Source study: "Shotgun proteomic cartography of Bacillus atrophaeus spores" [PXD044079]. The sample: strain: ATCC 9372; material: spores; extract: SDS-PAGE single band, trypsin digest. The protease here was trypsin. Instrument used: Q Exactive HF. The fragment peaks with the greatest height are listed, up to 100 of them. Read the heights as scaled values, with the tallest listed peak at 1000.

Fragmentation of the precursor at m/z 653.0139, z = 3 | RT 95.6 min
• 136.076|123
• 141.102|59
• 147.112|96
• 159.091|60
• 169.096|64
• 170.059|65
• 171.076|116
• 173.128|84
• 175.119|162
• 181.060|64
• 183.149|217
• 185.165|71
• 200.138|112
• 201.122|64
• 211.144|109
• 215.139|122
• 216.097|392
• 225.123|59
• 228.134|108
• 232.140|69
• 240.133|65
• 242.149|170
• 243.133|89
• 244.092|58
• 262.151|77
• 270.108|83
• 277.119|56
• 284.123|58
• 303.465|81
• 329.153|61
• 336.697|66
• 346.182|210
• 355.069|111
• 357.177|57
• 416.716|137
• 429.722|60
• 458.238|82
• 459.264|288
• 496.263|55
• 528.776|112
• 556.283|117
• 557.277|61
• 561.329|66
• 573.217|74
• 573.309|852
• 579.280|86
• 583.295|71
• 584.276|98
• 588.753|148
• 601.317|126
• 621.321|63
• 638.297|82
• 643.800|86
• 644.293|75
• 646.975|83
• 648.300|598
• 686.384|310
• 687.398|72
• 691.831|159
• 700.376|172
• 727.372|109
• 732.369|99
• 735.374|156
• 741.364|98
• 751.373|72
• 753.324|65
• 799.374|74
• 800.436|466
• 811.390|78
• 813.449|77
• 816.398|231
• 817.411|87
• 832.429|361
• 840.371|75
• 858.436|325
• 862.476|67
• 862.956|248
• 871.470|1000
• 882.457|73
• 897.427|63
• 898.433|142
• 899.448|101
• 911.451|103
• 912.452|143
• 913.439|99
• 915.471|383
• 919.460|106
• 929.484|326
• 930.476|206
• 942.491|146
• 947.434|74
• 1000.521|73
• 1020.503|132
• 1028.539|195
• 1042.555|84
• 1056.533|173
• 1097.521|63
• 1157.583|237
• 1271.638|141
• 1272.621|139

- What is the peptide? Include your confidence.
  TNPFRAEVLENINLNGR [almost certain, 99%]

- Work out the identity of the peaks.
  y_1+: 175.12
internal NI-CO: 200.14
internal LE-CO: 215.14
b_2+: 216.10
internal LE-H2O: 225.12
internal NI: 228.13
y_2+: 232.14
internal LE: 243.13
internal EN: 244.09
y_3-NH3+: 329.15
y_3+: 346.18
internal LEN: 357.18
b_8++: 458.24
y_4+: 459.26
y_5-NH3+: 556.28
y_5+: 573.31
y_6+: 686.38
internal PFRAEV: 700.38
b_13-NH3++: 741.36
b_7-NH3+: 799.37
y_7+: 800.44
b_7+: 816.40
y_15-H2O++: 862.48
y_15-NH3++: 862.96
y_15++: 871.47
b_8-NH3+: 898.43
y_8-H2O+: 911.45
y_8-NH3+: 912.45
b_8+: 915.47
y_8+: 929.48
b_9+: 1028.54
y_9+: 1042.56
b_10+: 1157.58
b_11+: 1271.64
Apparently also in the isolation window: TDKYIEFEAPLPGDMTK (3+, m/z 652.32): y_1+ 147.11, b_5+ 621.32, y_6+ 648.30, y_8+ 858.44, b_7+ 897.43